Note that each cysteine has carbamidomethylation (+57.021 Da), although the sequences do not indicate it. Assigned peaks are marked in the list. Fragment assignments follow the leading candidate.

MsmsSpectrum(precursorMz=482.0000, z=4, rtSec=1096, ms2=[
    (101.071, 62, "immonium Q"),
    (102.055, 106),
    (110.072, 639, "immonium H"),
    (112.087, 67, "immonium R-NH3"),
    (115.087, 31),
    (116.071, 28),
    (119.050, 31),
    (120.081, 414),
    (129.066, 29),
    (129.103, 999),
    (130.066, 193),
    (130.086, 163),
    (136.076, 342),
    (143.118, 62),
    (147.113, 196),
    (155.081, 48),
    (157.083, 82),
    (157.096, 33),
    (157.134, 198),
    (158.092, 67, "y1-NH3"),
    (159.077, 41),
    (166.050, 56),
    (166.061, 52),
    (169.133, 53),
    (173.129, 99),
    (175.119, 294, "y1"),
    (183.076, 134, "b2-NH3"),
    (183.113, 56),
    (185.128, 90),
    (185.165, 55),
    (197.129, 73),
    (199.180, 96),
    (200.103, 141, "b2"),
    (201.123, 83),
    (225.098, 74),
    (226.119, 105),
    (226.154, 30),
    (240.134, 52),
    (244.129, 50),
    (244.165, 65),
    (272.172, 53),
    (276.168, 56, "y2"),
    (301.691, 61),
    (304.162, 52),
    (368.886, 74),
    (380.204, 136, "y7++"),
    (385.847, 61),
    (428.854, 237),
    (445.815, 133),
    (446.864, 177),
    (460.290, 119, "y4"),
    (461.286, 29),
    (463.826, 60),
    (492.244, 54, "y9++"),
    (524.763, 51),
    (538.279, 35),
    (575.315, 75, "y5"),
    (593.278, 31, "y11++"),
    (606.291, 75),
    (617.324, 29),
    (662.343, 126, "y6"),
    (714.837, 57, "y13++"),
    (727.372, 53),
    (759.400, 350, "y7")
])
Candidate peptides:
  AQLALDKSDSHPSDALTR (confident)
Calculated mass: 1923.9650 Da
Bonds covered: 10 of 17
Taxon: Homo sapiens

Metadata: Sample: Homo sapiens. Fragmentation by HCD.